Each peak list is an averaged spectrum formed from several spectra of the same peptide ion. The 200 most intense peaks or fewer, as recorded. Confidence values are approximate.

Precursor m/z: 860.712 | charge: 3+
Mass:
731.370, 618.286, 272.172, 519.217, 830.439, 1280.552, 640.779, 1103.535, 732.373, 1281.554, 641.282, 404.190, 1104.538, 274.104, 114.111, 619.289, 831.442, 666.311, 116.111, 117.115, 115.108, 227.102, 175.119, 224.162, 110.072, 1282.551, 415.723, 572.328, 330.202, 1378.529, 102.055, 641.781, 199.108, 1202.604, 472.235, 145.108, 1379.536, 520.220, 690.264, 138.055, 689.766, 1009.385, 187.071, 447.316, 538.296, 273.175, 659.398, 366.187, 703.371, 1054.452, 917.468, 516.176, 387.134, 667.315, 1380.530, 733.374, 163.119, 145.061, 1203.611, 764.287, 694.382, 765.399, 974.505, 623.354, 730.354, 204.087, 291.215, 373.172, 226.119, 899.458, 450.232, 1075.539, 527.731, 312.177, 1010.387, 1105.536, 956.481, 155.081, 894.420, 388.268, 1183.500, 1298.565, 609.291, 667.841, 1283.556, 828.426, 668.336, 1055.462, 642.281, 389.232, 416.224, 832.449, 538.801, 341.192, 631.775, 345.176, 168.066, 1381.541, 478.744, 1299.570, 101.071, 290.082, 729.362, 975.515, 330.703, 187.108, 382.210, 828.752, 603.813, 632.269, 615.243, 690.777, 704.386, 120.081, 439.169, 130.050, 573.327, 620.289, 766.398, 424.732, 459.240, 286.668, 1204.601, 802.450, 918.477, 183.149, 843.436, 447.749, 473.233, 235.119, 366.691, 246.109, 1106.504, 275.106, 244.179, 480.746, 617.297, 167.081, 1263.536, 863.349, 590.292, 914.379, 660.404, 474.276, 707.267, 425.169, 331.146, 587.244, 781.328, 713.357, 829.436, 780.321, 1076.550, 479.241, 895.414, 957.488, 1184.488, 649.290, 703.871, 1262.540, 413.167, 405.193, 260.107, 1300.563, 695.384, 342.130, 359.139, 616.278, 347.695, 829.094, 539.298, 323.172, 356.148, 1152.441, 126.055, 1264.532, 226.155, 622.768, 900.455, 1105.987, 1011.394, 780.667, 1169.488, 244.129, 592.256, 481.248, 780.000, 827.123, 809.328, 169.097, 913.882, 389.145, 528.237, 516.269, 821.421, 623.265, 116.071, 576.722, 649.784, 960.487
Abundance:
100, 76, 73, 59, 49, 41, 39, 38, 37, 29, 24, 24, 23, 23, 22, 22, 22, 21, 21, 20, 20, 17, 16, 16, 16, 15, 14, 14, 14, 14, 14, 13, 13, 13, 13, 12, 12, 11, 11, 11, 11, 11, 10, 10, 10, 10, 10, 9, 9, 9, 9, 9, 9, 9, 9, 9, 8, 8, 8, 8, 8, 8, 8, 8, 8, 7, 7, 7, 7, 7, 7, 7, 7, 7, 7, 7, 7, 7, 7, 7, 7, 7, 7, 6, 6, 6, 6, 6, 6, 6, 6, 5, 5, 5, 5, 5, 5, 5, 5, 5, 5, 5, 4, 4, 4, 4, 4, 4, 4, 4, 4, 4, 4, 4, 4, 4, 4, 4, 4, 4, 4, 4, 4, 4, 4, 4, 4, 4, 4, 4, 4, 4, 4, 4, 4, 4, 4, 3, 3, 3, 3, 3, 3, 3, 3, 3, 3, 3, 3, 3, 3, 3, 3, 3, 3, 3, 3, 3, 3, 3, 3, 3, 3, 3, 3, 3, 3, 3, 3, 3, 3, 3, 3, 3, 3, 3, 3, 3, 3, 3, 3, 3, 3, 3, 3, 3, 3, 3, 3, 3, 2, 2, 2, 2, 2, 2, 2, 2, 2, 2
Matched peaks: 731.370 = b6, 618.286 = b5, 272.172 = y2, 519.217 = b4, 830.439 = b7, 1280.552 = y11-H3PO4, 640.779 = y11-H3PO4++, 1103.535 = b10, 732.373 = b6 13C, 1281.554 = y11-H3PO4 13C, 641.282 = y11-H3PO4++ 13C, 404.190 = b3, 1104.538 = b10 13C, 274.104 = internal-SGE, 114.111 = tag reporter, 619.289 = b5 13C, 831.442 = b7 13C, 666.311 = y6-H3PO4, 116.111 = tag reporter, 117.115 = tag reporter, 115.108 = tag reporter, 227.102 = internal-PE, 175.119 = y1, 110.072 = Imm-H, 1282.551 = y11-H3PO4 13C2, 1378.529 = y11, 102.055 = Imm-E, 641.781 = y11-H3PO4++ 13C2, 199.108 = internal-PE-CO, 1202.604 = b11, 472.235 = y4-H3PO4, 145.108 = whole tag, 1379.536 = y11 13C, 520.220 = b4 13C, 690.264 = y11++ 13C, 689.766 = y11++, 187.071 = internal-GE, 273.175 = y2 13C, 703.371 = a6, 1054.452 = y9-H3PO4, 917.468 = b8, 516.176 = internal-PEC[Carbamidomethyl]E, 387.134 = internal-PEC[Carbamidomethyl], 667.315 = y6-H3PO4 13C, 1380.530 = y11 13C2, 733.374 = b6 13C2, 145.061 = internal-SG, 1203.611 = b11 13C, 764.287 = y6, 373.172 = internal-VSGE, 226.119 = internal-VSG-H2O, 899.458 = b8-H2O, 1075.539 = a10, 527.731 = y9-H3PO4++, 1105.536 = b10 13C2, 956.481 = b9-H2O, 894.420 = y8-H3PO4, 1183.500 = y10-H3PO4, 609.291 = y5-H3PO4, 1283.556 = y11-H3PO4 13C3, 1055.462 = y9-H3PO4 13C, 642.281 = y11-H3PO4++ 13C3, 832.449 = b7 13C2, 341.192 = y3-H3PO4, 1381.541 = y11 13C3, 290.082 = internal-EC[Carbamidomethyl], 187.108 = internal-VS, 615.243 = internal-PEC[Carbamidomethyl]EV, 690.777 = y11++ 13C2, 704.386 = a6 13C, 439.169 = y3, 620.289 = b5 13C2, 1204.601 = b11 13C2, 802.450 = a7, 918.477 = b8 13C, 473.233 = y4-H3PO4 13C, 1106.504 = b20-H3PO4++ 13C, 275.106 = internal-SGE 13C, 590.292 = a5, 707.267 = y5, 713.357 = b6-H2O, 1076.550 = a10 13C, 895.414 = y8-H3PO4 13C, 957.488 = b9-H2O 13C, 1184.488 = y10-H3PO4 13C, 405.193 = b3 13C, 1152.441 = y9, 900.455 = b8-H2O 13C, 1105.987 = b20-H3PO4++, 244.129 = internal-VSG, 592.256 = y10-H3PO4++, 169.097 = internal-VS-H2O, 389.145 = internal-C[Carbamidomethyl]EV, 528.237 = y9-H3PO4++ 13C, 576.722 = y9++
Possible peptides:
1. [iTRAQ4plex]-GSDDVLVSGEVPEC[Carbamidomethyl]EVGHMS[Phospho]PR: high
Modified residues: an iTRAQ 4-plex tag on the N-terminus, carbamidomethylation on C14 and phosphorylation on S20
Monoisotopic mass: 2579.1155 Da
Intensity explained: 72%
Order taken from the database: G1-D3, G9-E10, P12-E13, C14-V16, H18-M19

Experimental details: The biological source of the sample is Mus musculus. The experiment used HCD for fragmentation.